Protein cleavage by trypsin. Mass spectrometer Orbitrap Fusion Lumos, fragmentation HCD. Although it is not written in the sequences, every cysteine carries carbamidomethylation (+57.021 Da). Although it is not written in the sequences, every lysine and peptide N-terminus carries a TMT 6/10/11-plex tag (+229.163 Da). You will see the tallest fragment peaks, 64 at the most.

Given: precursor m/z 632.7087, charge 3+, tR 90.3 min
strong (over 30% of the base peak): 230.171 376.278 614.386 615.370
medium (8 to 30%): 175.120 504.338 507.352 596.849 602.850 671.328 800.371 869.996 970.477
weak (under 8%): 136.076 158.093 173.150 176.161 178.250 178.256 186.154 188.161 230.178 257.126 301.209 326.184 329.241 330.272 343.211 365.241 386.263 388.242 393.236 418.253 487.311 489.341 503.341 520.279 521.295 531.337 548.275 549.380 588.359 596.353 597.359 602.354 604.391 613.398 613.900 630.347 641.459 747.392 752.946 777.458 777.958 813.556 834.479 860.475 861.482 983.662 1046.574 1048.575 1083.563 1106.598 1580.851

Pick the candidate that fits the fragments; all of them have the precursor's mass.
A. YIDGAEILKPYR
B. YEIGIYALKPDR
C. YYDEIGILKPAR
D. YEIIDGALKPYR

C, namely YYDEIGILKPAR. Matches (b and y ions) = 3 for A, 3 for B, 11 for C and 3 for D.

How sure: 99%
Matched peaks: [(175.120, "y1 +R"), (343.211, "y3 +PA"), (813.556, "y5 +LK"), (983.662, "y7 +GI"), (613.398, "y9++ +EI"), (393.236, "b1 +Y"), (671.328, "b3 +YD"), (800.371, "b4 +E"), (970.477, "b6 +IG"), (1083.563, "b7 +I"), (777.458, "b9++ +LK"), (158.093, "y1-NH3"), (326.184, "y3-NH3"), (604.391, "y9-H2O++"), (365.241, "a1"), (136.076, "imm Y"), (230.171, "whole tag"), (613.900, "y9++ M+1"), (777.958, "b9++ M+1")]